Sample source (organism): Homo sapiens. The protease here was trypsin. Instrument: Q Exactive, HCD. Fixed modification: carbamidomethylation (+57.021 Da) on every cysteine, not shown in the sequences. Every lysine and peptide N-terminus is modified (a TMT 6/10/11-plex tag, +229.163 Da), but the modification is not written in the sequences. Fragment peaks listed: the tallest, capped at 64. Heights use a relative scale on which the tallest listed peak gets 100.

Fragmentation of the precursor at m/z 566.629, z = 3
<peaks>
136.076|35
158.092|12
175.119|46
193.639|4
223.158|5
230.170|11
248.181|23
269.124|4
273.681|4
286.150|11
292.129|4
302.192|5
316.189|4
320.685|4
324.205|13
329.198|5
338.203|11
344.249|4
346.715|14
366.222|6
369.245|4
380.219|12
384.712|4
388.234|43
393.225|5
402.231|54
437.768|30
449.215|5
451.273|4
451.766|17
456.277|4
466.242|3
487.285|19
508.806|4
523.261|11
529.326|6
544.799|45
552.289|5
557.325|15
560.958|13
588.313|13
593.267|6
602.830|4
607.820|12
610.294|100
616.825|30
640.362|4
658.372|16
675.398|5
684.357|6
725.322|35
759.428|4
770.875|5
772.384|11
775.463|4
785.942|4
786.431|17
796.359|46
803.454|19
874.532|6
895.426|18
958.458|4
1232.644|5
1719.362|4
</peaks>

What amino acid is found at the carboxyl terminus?
Residue: arginine (R).

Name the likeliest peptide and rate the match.
RSTTQVADSGYQR
Probability correct: 99%

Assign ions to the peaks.
610.29 -> y5; 402.23 -> b5^2; 796.36 -> y7; 175.12 -> y1; 544.80 -> b8^2; 725.32 -> y6; 136.08 -> imm. Y; 616.83 -> b10^2; 803.45 -> b5; 487.29 -> b7^2; 895.43 -> y8; 451.77 -> b6^2; 786.43 -> b5-17; 658.37 -> b4-17; 557.33 -> b3-17; 588.31 -> b9^2; 560.96 -> p-17^3; 158.09 -> y1-17; 607.82 -> b10-18^2; 230.17 -> tag ion; 523.26 -> y4; 338.20 -> b4^2; 286.15 -> y2-17; 593.27 -> y5-17; 393.23 -> b5-18^2; 675.40 -> b4; 329.20 -> b4-18^2; 449.22 -> y3-17; 1232.64 -> b10; 292.13 -> internal YQ; 775.46 -> a5; 456.28 -> b2-17; 193.64 -> b1^2; 466.24 -> y3